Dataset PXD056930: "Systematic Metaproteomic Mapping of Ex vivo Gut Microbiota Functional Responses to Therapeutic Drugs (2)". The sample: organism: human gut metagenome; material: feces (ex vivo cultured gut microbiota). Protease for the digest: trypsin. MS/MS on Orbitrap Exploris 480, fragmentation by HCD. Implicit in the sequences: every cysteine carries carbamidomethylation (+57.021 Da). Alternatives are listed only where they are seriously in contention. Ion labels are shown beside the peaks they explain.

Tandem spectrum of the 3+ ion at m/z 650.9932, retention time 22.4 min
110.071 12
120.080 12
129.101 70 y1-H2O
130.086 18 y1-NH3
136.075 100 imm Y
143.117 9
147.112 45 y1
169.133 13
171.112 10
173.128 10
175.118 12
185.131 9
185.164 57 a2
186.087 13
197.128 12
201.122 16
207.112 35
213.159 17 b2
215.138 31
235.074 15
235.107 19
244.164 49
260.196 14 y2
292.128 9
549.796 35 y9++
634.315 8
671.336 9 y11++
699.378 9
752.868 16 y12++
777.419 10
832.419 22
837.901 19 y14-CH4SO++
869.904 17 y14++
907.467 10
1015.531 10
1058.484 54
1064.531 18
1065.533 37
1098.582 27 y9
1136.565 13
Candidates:
#1 VLSM[+15.9949]YQDPAQREQEIK | high
PTMs: oxidation on M4
Error: +3.1 ppm
Share of listed intensity explained: 48%
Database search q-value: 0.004